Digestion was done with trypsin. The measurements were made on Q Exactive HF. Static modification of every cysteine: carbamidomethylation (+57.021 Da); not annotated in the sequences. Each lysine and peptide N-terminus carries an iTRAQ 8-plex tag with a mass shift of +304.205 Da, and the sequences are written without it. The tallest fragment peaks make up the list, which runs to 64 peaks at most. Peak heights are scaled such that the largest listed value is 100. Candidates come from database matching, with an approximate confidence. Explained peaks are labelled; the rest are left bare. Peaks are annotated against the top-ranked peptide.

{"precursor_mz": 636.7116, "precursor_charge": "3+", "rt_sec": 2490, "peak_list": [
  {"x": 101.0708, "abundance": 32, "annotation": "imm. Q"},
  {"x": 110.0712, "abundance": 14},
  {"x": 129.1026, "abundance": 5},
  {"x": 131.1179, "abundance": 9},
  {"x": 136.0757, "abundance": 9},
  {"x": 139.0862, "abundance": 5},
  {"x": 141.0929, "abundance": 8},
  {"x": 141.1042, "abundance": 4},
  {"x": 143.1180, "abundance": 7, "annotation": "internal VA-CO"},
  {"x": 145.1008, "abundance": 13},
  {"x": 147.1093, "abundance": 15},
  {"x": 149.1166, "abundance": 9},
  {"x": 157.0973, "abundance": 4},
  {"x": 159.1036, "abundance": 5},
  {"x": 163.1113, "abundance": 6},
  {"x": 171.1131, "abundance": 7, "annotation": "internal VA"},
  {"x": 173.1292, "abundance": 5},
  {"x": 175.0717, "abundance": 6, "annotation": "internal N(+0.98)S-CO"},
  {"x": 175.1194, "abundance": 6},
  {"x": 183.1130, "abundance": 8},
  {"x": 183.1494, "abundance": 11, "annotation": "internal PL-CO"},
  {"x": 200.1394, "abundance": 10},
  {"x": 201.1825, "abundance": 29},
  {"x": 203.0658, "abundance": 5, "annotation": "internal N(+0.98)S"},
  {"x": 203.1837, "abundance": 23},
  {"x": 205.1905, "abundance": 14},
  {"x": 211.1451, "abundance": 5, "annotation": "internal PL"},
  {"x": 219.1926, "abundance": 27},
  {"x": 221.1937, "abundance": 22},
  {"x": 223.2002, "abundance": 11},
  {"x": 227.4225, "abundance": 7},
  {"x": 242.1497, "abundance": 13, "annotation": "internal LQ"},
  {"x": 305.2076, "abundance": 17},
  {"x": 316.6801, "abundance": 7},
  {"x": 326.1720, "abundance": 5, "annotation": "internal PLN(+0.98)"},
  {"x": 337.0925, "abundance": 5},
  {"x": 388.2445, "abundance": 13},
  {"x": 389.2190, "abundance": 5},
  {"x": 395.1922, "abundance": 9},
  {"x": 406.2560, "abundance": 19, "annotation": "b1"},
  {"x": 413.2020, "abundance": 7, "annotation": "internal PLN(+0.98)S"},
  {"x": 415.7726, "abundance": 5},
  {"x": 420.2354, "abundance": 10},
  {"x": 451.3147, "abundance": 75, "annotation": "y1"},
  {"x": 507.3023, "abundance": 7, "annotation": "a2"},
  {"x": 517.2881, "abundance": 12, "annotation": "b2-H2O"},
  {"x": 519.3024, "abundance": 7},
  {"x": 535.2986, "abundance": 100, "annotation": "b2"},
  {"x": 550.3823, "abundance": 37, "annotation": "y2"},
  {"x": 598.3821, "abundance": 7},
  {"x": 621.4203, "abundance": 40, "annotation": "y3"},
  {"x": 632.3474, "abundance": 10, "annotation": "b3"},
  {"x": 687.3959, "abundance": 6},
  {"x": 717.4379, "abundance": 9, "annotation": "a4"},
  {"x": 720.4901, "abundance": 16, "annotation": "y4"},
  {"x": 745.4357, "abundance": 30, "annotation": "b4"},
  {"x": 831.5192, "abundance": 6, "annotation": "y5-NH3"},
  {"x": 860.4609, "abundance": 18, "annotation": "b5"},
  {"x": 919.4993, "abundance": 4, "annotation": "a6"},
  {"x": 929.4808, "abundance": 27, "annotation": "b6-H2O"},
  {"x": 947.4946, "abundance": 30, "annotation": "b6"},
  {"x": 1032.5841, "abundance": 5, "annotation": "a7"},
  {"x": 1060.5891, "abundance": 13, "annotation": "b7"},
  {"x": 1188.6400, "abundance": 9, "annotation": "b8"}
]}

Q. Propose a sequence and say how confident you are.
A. TEPLN(+0.98)SLQVAVK
P(correct): 99%

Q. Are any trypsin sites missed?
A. No.

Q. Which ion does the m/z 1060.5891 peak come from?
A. The ion at m/z 1060.5891 is b7, corresponding to the first 7 residues (TEPLNSL), charge 1+.

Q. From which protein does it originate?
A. AP complex subunit beta (AP1B1, A0A452FHM1), residues 806 to 817; it is shared, with other genes numbering 1.

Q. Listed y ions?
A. y1, y2, y3 and y4.